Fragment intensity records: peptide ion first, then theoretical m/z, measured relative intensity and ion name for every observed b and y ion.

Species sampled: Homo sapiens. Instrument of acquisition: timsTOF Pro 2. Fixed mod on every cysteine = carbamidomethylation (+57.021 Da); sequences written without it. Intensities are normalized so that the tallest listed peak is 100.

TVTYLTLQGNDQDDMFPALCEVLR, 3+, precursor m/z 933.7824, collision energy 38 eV
465.234 18.9 b4
479.263 100.0 y8++
516.314 35.1 y4
552.797 44.3 y9++
578.318 28.5 b5
676.345 27.6 y5
679.366 39.0 b6
789.429 21.9 y6
792.450 17.1 b7
860.466 25.0 y7
911.909 39.0 y15++
920.509 9.2 b8
957.519 82.9 y8
1104.587 29.8 y9
1111.514 39.9 y19++
1206.600 25.9 b11
1449.686 17.5 b13
1564.713 14.5 b14

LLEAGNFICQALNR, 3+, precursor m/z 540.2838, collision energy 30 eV
227.175 36.9 b2
356.218 31.3 b3
381.190 51.2 y6++
402.246 59.0 y3
427.255 32.7 b4
473.283 77.9 y4
511.266 30.9 y8++
598.320 26.7 b6
601.342 41.9 y5
745.388 100.0 b7
761.372 71.9 y6
858.472 24.4 b8
874.456 39.2 y7
1192.589 19.8 y10

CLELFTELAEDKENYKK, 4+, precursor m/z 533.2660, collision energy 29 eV
274.122 9.6 b2
275.208 12.6 y2
403.165 33.7 b3
405.229 19.1 y6++
438.271 10.6 y3
462.743 10.2 y7++
516.249 52.2 b4
527.264 43.2 y8++
552.314 25.0 y4
562.783 100.0 y9++
619.325 46.1 y10++
663.317 26.3 b5
681.357 33.7 y5
683.846 77.9 y11++
725.350 10.7 b12++
734.370 22.4 y12++
764.365 13.8 b6
807.904 8.2 y13++
809.452 10.5 y6
893.407 10.3 b7
924.479 25.8 y7
992.472 6.3 b16++
1006.491 7.0 b8
1053.521 17.1 y8
1124.558 15.7 y9
1237.642 6.1 y10
1366.685 1.1 y11

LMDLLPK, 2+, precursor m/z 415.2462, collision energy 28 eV
244.166 26.4 y2
245.132 3.0 b2
357.250 28.4 y3
360.159 41.9 b3
470.334 15.2 y4
585.361 38.0 y5
716.401 100.0 y6

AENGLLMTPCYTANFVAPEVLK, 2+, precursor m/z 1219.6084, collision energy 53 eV
485.235 89.5 b5
488.308 63.1 y4
585.361 41.1 y5
598.320 95.8 b6
656.398 100.0 y6
729.360 64.2 b7
755.466 50.5 y7
830.408 81.1 b8
902.535 69.5 y8
1188.662 80.0 y11
1608.809 31.6 y14

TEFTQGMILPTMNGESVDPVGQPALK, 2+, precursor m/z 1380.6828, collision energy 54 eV
428.287 100.0 y4
556.345 26.4 y5
607.272 86.8 b5
613.367 24.5 y6
664.294 5.7 b6
795.334 12.0 b7
809.488 49.0 y8
908.418 49.7 b8
924.515 37.7 y9
1021.502 80.5 b9
1023.583 22.6 y10
1110.615 25.8 y11
1118.555 36.5 b10
1219.603 41.5 b11
1296.679 13.8 y13
1350.643 46.5 b12
1410.722 35.2 y14
1464.686 5.7 b13
1541.763 32.1 y15

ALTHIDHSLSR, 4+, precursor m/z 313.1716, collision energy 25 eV
262.151 89.2 y2
300.167 95.0 y5++
326.177 54.7 b6++
375.235 54.0 y3
462.267 37.4 y4
599.326 78.4 y5
714.353 100.0 y6
827.437 58.3 y7

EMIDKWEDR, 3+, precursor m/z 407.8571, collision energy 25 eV
290.146 62.7 y2
367.185 83.9 y5++
419.188 59.3 y3
424.698 100.0 y6++
481.241 66.9 y7++
546.761 71.2 y8++
605.268 78.8 y4
733.363 61.0 y5
848.390 69.5 y6

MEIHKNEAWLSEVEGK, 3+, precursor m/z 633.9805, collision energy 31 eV
333.177 55.6 y3
441.711 66.7 b7++
570.269 67.5 b9++
626.811 62.4 b10++
648.320 76.9 y6
761.404 54.7 y7
820.426 80.3 y14++
877.414 100.0 b15++
953.451 36.7 b8

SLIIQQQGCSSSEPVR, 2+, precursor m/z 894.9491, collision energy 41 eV
314.207 74.2 b3
371.240 22.7 y3
427.292 100.0 b4
500.283 74.2 y4
555.350 93.8 b5
761.379 44.3 y7
811.467 71.1 b7
868.489 74.2 b8
921.409 54.6 y8
978.431 68.0 y9
1028.519 52.6 b9
1106.490 72.2 y10
1234.548 35.1 y11
1362.607 47.4 y12
1614.779 9.3 b15

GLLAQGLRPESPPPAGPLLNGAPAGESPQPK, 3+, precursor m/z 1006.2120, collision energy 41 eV
244.166 20.4 y2
284.197 24.5 b3
355.234 26.4 b4
455.735 34.2 y9++
469.277 29.7 y4
483.293 23.4 b5
540.314 33.1 b6
556.309 45.7 y5
633.328 46.9 y13++
653.398 26.8 b7
658.870 49.1 b13++
738.396 40.5 y15++
742.373 23.8 y7
742.915 41.3 b15++
766.907 27.5 y16++
771.425 55.4 b16++
809.499 59.9 b8
819.952 33.4 b17++
850.952 21.2 y18++
876.494 37.5 b18++
899.478 34.6 y19++
906.552 3.3 b9
910.463 41.3 y9
933.036 48.7 b19++
948.005 27.5 y20++
981.500 3.7 y10
990.057 21.9 b20++
991.521 3.7 y21++
1018.568 43.9 b21++
1035.595 19.0 b10
1038.521 16.4 y11
1054.087 100.0 b22++
1104.568 37.9 y23++
1122.627 26.4 b11
1138.131 26.8 b24++
1152.564 25.7 y12
1166.642 35.3 b25++
1231.164 37.5 b26++
1265.648 35.3 y13
1267.672 39.4 y26++
1274.680 28.2 b27++
1323.206 20.1 b28++
1475.785 26.4 y15
1484.822 16.7 b15
1532.807 20.8 y16
1541.844 13.8 b16
1603.844 23.8 y17

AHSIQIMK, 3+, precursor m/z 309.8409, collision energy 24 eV
105.055 5.2 b2++
209.103 42.5 b2
278.153 18.4 y2
296.135 59.8 b3
391.205 72.4 b7++
391.237 47.7 y3
409.219 100.0 b4
519.296 22.4 y4
537.278 59.2 b5

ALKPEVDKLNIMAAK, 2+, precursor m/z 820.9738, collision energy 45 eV
289.187 62.4 y3
313.223 63.2 b3
410.276 36.8 b4
420.228 88.0 y4
647.354 71.2 y6
753.414 64.8 b7
760.439 88.8 y7
881.509 37.6 b8
888.534 64.0 y8
994.593 31.2 b9
1003.560 46.4 y9
1102.629 57.6 y10
1221.720 100.0 b11
1231.672 68.0 y11
1328.724 52.0 y12
1352.761 44.8 b12